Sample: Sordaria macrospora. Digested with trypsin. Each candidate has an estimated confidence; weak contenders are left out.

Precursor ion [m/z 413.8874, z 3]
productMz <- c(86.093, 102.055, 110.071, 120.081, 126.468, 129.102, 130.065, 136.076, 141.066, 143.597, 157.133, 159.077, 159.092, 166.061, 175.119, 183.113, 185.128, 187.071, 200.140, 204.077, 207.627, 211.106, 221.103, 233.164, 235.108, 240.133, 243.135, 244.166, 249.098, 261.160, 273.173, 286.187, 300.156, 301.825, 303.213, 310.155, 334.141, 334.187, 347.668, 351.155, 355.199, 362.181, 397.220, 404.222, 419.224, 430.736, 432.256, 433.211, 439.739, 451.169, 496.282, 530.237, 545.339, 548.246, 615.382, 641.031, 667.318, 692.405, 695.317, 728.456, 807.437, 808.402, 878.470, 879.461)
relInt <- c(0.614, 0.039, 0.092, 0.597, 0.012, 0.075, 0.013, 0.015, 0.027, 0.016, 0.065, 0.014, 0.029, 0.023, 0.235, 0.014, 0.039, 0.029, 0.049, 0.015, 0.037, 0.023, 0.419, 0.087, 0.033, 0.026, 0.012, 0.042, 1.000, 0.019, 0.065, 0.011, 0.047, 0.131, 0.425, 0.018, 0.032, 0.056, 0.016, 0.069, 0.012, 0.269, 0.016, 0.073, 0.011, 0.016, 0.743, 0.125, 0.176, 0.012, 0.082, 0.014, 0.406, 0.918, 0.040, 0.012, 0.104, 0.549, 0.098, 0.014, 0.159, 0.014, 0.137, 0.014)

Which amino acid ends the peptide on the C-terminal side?
It is arginine (R).

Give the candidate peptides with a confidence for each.
  [Gln->pyro-Glu]-QHIADFLEKR (99%)

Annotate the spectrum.
y1 175.119
y2 303.213
y3 432.256
y4 545.339
y4(2+) 273.173
y5 692.405
y6 807.437
y6(2+) 404.222
y7 878.470
y7(2+) 439.739
y8(2+) 496.282
b2 249.098
b3 362.181
b5 548.246
b6 695.317
b7 808.402
y2-NH3 286.187
y2-NH3(2+) 143.597
y3-H2O(2+) 207.627
y7-H2O(2+) 430.736
b5-H2O 530.237
a2 221.103
a3 334.187
a6 667.318
int. IA-CO 157.133
int. AD-CO 159.077
int. IA 185.128
int. AD 187.071
int. FL-CO 233.164
int. LE 243.135
int. FL 261.160
int. IAD 300.156
int. ADF 334.141
immonium E 102.055
immonium H 110.071
immonium F 120.081

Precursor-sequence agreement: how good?
We calculate m/z 413.8875, so the error is -0.3 ppm.

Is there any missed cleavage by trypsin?
1, C-terminal to K9.